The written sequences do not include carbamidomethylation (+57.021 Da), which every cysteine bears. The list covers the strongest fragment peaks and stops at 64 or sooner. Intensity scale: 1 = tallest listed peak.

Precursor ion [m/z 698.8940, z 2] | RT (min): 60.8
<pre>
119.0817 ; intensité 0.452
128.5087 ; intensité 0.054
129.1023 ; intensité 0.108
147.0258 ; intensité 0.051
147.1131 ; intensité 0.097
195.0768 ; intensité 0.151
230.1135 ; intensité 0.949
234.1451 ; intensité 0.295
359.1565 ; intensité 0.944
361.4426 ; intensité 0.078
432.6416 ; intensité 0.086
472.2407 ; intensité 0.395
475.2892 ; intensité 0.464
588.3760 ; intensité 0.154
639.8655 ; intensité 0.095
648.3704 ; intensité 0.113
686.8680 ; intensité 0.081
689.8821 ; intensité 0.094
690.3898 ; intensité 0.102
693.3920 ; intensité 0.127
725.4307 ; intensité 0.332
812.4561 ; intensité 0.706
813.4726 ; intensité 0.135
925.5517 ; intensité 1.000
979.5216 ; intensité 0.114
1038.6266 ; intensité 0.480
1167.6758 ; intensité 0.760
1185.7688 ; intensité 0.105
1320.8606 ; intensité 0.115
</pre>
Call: TQEILSHLGLASK, probability 99%
Modified residues: none; Elemental formula: C61H105N17O20; From protein: Annexin A9 (ANXA9, O76027); Organism: Homo sapiens; Order not shown by the fragments: L10-A11
Fragment assignments:
ion	m/z
y1-H2O	129.10
y1	147.11
b2	230.11
y2	234.15
b3	359.16
b4	472.24
y5	475.29
y6	588.38
y12^2	648.37
precursor-H2O^2	689.88
precursor-H2O^2 iso1	690.39
y7	725.43
y8	812.46
y9	925.55
b9	979.52
y10	1038.63
y11	1167.68

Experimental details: Species sampled: Homo sapiens. Fragmentation was carried out by HCD.